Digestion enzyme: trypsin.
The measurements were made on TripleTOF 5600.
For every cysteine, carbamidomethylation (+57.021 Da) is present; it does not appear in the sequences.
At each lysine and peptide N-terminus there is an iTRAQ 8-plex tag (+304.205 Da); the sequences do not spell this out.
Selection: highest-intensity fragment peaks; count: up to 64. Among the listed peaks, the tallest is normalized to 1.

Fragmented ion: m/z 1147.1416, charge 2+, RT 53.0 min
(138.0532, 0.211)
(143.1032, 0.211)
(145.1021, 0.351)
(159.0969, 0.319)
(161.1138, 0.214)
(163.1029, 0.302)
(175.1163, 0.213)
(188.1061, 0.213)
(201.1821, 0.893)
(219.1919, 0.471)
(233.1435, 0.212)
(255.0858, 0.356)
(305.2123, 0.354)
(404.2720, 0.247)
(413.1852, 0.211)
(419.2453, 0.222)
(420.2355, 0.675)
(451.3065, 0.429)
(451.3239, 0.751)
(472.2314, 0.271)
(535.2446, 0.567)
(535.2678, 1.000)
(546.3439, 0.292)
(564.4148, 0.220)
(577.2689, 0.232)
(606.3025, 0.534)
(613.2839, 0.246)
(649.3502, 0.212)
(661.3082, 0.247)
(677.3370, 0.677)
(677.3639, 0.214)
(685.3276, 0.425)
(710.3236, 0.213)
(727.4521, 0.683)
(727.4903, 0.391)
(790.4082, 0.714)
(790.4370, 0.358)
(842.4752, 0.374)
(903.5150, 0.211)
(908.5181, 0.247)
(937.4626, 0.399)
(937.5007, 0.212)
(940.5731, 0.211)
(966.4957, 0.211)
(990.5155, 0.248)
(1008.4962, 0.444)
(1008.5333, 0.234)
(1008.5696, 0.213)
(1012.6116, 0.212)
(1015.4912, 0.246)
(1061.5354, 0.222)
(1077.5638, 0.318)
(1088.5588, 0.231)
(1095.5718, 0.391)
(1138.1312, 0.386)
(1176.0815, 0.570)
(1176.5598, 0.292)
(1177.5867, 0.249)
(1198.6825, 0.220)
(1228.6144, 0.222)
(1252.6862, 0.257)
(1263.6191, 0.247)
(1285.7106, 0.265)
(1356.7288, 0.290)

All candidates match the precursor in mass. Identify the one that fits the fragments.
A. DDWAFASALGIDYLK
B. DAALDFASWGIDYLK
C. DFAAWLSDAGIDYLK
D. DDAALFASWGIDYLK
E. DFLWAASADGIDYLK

D, sequence DDAALFASWGIDYLK. Looking at matched b and y ions, we get 6 for A, 11 for B, 9 for C, 14 for D and 10 for E.

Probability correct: 0.99
Matched peaks:
- cleaved tag, 305.2123
- b1, 420.2355
- y1, 451.3239
- b2, 535.2678
- b3, 606.3025
- a4, 649.3502
- b4, 677.3370
- y3, 727.4521
- b5, 790.4370
- b6, 937.5007
- b7-H2O, 990.5155
- b7, 1008.5333
- y6, 1012.6116
- b8-H2O, 1077.5638
- b8, 1095.5718
- parent-H2O^2, 1138.1312
- y7, 1198.6825
- b9-H2O, 1263.6191
- y8, 1285.7106
- y9, 1356.7288